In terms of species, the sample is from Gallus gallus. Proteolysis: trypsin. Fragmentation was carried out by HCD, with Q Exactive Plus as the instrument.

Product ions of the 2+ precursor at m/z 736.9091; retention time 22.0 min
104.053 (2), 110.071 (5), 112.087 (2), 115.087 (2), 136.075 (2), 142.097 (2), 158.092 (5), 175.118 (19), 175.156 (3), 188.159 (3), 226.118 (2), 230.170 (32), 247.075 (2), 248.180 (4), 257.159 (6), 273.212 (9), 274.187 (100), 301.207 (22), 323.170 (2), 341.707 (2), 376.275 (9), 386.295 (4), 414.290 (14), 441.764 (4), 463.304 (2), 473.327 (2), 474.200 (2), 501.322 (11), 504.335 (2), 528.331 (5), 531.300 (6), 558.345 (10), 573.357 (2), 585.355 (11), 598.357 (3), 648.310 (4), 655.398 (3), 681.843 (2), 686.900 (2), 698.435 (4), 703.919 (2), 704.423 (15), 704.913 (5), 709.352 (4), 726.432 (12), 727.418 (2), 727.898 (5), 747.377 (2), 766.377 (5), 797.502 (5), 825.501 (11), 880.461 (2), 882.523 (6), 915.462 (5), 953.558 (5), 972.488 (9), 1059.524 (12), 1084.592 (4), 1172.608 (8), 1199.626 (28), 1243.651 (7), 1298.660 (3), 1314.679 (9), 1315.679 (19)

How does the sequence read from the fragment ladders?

The precursor has m/z 736.9091 and charge 2+, which gives a neutral mass of 1471.804 Da.

With water plus a proton (19.018) as the starting point, the y ladder from the C-terminus reads:
y1 175.118: +156.100 = R
y2 274.187: +99.069 = V
y? 648.310: +374.123 = a gap that this step does not resolve
y? 747.377: +99.067 = V
y? 915.462: +168.085 = maybe A + P; order not shown
y? 972.488: +57.026 = G
y? 1059.524: +87.036 = S
y? 1172.608: +113.084 = L/I
From: last y ion; to: whole peptide (MH+); difference: 300.20 = A with the terminal +229.16

b-ion ladder, read starting at the N-terminus, from a single proton (1.007):
b1 301.207: +300.200 = A with the terminal +229.16
b2 414.290: +113.083 = L/I
b3 501.322: +87.032 = S
b4 558.345: +57.023 = G
b5 655.398: +97.053 = P
b6 726.432: +71.034 = A
b7 825.501: +99.069 = V
b8 882.523: +57.022 = G
b9 953.558: +71.035 = A
b10 1084.592: +131.034 = M
b11 1199.626: +115.034 = D
Difference between MH+ less water and the last b ion: 255.17 = maybe R + V; order not shown

The sequence assigned to this spectrum is (tmt)-ALSGPAVGAMDVR, and its computed mass is 1471.802 Da. Note that the steps do not separate L from I.

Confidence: 99%
Peaks accounted for: 104.053 imm. M | 112.087 imm. R-NH3 | 158.092 y1-NH3 | 175.118 y1 | 226.118 internal-GPA | 230.170 tag ion | 247.075 internal-MD | 257.159 y2-NH3 | 273.212 a1 | 274.187 y2 | 301.207 b1 | 386.295 a2 | 414.290 b2 | 473.327 a3 | 501.322 b3 | 558.345 b4 | 648.310 y6 | 655.398 b5 | 698.435 a6 | 726.432 b6 | 727.898 prec-H2O^2 | 747.377 y7 | 797.502 a7 | 825.501 b7 | 882.523 b8 | 915.462 y9 | 953.558 b9 | 972.488 y10 | 1059.524 y11 | 1084.592 b10 | 1172.608 y12 | 1199.626 b11